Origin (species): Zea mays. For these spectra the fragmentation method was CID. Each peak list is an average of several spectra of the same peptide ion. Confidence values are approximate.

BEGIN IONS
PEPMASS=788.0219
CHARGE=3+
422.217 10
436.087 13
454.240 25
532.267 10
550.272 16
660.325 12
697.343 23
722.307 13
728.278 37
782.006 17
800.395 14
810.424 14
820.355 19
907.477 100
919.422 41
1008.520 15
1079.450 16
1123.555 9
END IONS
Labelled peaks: 422.217 = y4; 550.272 = y5; 697.343 = y6; 810.424 = y7; 907.477 = y8; 454.240 = y8^2+; 1008.520 = y9; 1123.555 = y10; 722.307 = y12^2+; 532.267 = b5; 660.325 = b6; 820.355 = b7; 919.422 = b8; 1079.450 = b9; 782.006 = parent-H2O^3+; 436.087 = internal C[Carbamidomethyl]C[Carbamidomethyl]D
Candidate: TPGIYQC[Carbamidomethyl]VC[Carbamidomethyl]C[Carbamidomethyl]DTPLFQSSTK (confident)
Modified residues: carbamidomethylation on C7, carbamidomethylation on C9 and carbamidomethylation on C10; Molecular formula: C100H156N26O34S3; Residues the ladder does not order: T1-Y5, S17-K20